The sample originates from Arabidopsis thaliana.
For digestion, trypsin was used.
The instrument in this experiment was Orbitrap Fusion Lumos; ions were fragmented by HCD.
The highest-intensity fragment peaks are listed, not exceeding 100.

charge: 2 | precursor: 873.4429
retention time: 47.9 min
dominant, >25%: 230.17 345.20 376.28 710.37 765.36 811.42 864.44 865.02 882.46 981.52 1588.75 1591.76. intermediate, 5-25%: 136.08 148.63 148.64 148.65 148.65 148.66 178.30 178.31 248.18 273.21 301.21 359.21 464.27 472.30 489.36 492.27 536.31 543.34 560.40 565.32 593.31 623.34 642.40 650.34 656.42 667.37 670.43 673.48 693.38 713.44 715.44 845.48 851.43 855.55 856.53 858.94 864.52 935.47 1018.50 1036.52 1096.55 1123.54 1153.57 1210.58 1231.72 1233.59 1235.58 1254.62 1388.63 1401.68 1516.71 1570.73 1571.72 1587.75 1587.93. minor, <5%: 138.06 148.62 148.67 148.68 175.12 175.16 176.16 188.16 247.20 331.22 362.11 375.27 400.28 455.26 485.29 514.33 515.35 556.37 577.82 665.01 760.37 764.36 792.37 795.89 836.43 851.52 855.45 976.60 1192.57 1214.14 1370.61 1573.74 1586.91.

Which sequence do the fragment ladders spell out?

Precursor (2+) at m/z 873.4429: neutral mass 1744.871 Da.

Series: y; read from: C-terminus; start: water plus a proton (19.018):
y1 376.28: +357.26 = K(+229.16)
y2 536.31: +160.03 = C(+57.02)
y3 623.34: +87.03 = S
y4 710.37: +87.03 = S
y5 811.42: +101.05 = T
y6 882.46: +71.04 = A
y7 981.52: +99.06 = V
y8 1096.55: +115.03 = D
y9 1153.57: +57.02 = G
y10 1254.62: +101.05 = T
y11 1401.68: +147.06 = F
The last y ion falls 344.20 short of MH+, which corresponds to D with the terminal +229.16

b ions: N-terminus first, starting mass one proton (1.007):
b1 345.20: +344.19 = D with the terminal +229.16
b2 492.27: +147.07 = F
b3 593.31: +101.04 = T
b4 650.34: +57.03 = G
b5 765.36: +115.02 = D
b6 864.44: +99.08 = V
b7 935.47: +71.03 = A
b8 1036.52: +101.05 = T
b9 1123.54: +87.02 = S
b10 1210.58: +87.04 = S
b11 1370.61: +160.03 = C(+57.02)
MH+ - H2O - last b ion: 357.26 = K(+229.16)

The match is the peptide (tmt)-DFTGDVATSSC(cam)K(tmt). Its calculated mass is 1744.871 Da.

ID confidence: firm
Identified fragments:
mz,ion
230.17,tag ion
345.20,b1
376.28,y1
464.27,a2
492.27,b2
536.31,y2
565.32,a3
593.31,b3
623.34,y3
650.34,b4
710.37,y4
765.36,b5
811.42,y5
836.43,a6
864.44,b6
882.46,y6
935.47,b7
981.52,y7
1018.50,b8-18
1036.52,b8
1096.55,y8
1123.54,b9
1153.57,y9
1192.57,b10-18
1210.58,b10
1254.62,y10
1370.61,b11
1401.68,y11